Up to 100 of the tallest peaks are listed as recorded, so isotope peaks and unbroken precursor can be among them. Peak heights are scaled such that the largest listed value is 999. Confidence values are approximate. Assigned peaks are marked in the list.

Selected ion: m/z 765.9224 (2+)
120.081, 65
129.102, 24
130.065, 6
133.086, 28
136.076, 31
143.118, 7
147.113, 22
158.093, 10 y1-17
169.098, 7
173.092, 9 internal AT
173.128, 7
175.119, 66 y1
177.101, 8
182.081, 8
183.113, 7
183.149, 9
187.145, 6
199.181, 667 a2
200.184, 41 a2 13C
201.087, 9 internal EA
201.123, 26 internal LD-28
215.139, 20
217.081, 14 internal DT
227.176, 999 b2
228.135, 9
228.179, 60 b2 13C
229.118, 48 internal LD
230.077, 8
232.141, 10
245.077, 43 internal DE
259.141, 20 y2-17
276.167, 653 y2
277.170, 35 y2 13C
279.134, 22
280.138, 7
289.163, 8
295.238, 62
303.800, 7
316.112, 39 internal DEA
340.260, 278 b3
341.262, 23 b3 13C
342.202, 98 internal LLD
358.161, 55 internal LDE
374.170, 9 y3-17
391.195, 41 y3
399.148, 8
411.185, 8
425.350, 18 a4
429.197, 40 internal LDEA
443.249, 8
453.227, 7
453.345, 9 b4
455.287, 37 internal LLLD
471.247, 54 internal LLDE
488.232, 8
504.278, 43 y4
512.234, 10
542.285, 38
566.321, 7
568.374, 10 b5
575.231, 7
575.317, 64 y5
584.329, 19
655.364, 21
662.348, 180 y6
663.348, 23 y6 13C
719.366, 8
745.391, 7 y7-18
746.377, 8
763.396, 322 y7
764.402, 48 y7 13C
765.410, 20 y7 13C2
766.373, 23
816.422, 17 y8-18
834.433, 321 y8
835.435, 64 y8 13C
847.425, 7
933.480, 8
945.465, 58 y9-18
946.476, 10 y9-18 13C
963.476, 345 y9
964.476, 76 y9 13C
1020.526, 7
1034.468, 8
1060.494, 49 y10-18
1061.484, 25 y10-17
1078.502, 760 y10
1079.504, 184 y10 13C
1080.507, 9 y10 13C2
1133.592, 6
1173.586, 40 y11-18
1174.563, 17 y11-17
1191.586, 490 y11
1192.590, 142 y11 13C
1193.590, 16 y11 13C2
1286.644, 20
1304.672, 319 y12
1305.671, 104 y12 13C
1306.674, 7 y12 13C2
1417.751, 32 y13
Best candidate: LLLLDEATSALDTR (50%) or ILLLDEATSALDTR (50%)
Precursor neutral mass: 1529.830 Da

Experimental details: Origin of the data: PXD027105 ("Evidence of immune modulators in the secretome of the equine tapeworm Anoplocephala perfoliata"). Culture supernatant (DMEM, 39 °C, 5 h) centrifuged, filtered, concentrated, SEC-purified into EVs and EV-depleted ESP; EV surface shaved with trypsin (gel-free); EVs/ESP run on 1D SDS-PAGE, gel slices in-gel digested; nanoLC-MS/MS on Q Exactive HF. Experimental condition: organism: Anoplocephala perfoliata; material: excretory-secretory products (culture supernatant of adult worms); medium: supplemented DMEM; time: 5 h in vitro maintenance. Cleaved with trypsin. Tandem mass spectra were obtained on Q Exactive HF.